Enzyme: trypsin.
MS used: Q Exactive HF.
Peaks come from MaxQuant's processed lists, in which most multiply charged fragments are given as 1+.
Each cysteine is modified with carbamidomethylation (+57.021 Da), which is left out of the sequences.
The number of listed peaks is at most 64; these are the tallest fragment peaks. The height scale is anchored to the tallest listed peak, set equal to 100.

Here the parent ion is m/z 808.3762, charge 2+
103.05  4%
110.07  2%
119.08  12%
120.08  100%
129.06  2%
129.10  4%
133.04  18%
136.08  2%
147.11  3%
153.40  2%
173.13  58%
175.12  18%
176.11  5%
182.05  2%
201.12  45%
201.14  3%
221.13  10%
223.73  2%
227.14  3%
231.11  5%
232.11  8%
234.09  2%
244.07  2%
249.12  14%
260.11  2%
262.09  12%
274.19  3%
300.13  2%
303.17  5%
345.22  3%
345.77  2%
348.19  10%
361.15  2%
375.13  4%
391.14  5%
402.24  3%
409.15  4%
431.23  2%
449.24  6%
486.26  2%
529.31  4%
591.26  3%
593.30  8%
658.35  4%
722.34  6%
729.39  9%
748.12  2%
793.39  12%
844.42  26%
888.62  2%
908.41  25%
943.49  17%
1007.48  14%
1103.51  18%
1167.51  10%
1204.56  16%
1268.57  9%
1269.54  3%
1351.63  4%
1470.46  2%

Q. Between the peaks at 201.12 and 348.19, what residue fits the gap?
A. The difference is 147.07, which corresponds to phenylalanine (F), residue mass 147.07.

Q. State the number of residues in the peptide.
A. Length: 14 residues.

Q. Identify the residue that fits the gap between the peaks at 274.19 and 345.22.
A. For a gap of 71.03, the match is alanine (A), with residue mass 71.04.

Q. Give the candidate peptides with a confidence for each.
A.
1. SLFTCVDAETM(+15.99)AVR (near certain, 99%)

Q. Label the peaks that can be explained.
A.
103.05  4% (unknown)
110.07  2% (unknown)
119.08  12% (unknown)
120.08  100% (immonium F)
129.06  2% (unknown)
129.10  4% (unknown)
133.04  18% (immonium C(cam))
136.08  2% (unknown)
147.11  3% (unknown)
153.40  2% (unknown)
173.13  58% (a2)
175.12  18% (y1)
176.11  5% (unknown)
182.05  2% (unknown)
201.12  45% (b2)
201.14  3% (unknown)
221.13  10% (int. FT-CO)
223.73  2% (unknown)
227.14  3% (unknown)
231.11  5% (int. FT-H2O)
232.11  8% (int. CV-CO)
234.09  2% (int. TC-CO)
244.07  2% (unknown)
249.12  14% (int. FT)
260.11  2% (int. CV)
262.09  12% (int. TC)
274.19  3% (y2)
300.13  2% (unknown)
303.17  5% (unknown)
345.22  3% (y3)
345.77  2% (unknown)
348.19  10% (b3)
361.15  2% (int. TCV)
375.13  4% (int. CVD)
391.14  5% (int. FTC-H2O)
402.24  3% (unknown)
409.15  4% (int. FTC)
431.23  2% (b4-H2O)
449.24  6% (b4)
486.26  2% (unknown)
529.31  4% (y5-CH4SO)
591.26  3% (b5-H2O)
593.30  8% (y5)
658.35  4% (y6-CH4SO)
722.34  6% (y6)
729.39  9% (y7-CH4SO)
748.12  2% (unknown)
793.39  12% (y7)
844.42  26% (y8-CH4SO)
888.62  2% (unknown)
908.41  25% (y8)
943.49  17% (y9-CH4SO)
1007.48  14% (y9)
1103.51  18% (y10-CH4SO)
1167.51  10% (y10)
1204.56  16% (y11-CH4SO)
1268.57  9% (y11)
1269.54  3% (unknown)
1351.63  4% (y12-CH4SO)
1470.46  2% (unknown)

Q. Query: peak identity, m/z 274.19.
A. Identity of m/z 274.19: y2 - the last 2 residues (VR), charge 1+.

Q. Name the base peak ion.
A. The identity of the m/z 120.08 peak is immonium F: the immonium ion of phenylalanine.

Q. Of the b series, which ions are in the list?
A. b2, b3 and b4.

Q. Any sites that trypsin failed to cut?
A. None.